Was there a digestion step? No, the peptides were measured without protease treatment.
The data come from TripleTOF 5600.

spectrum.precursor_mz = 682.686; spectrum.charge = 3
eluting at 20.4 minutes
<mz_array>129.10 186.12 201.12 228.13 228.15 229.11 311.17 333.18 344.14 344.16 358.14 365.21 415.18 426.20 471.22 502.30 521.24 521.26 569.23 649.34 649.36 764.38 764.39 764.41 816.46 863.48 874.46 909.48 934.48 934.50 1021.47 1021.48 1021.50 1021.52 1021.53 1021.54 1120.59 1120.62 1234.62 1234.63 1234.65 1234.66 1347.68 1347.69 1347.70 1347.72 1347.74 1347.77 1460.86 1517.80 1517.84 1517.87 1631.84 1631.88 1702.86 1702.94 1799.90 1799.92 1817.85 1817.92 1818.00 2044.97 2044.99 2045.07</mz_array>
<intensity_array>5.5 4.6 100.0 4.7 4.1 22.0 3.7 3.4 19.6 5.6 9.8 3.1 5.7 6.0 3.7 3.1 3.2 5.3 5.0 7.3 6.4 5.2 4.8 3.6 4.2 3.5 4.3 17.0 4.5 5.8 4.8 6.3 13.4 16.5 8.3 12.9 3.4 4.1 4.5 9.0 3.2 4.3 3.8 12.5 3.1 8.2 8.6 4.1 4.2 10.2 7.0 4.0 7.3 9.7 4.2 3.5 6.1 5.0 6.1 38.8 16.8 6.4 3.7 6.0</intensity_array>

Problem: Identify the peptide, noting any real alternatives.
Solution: DIDANGILNVSAVDKSTGKE
ID confidence: 0.99
Runners-up: -

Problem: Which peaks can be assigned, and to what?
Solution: 201.12 is a2, 1817.92 is y18, 229.11 is b2, 344.14 is b3, 909.48 is y18++, 1021.52 is y10, 1517.80 is y15, 358.14 is int DANG, 1234.63 is y12, 1347.72 is y13, 649.34 is y6, 1631.84 is y16, 415.18 is b4, 521.26 is y5, 764.38 is y7, 569.23 is b6-NH3, 1799.92 is y18-H2O, 228.13 is int LN, 186.12 is int GK, 934.48 is y9, 816.46 is y16++, 1702.86 is y17, 863.48 is y8, 333.18 is y3, 1120.59 is y11

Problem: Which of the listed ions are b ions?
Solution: b2, b3 and b4.

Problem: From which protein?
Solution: Heat shock cognate 71 kDa protein (HSPA8, P11142), residues 479 to 498.

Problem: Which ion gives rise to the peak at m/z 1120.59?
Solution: The peak at m/z 1120.59 belongs to y11, i.e. the last 11 residues (VSAVDKSTGKE), charge 1+.

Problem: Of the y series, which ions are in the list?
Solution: y3, y5, y6, y7, y8, y9, y10, y11, y12, y13, y15, y16, y17 and y18.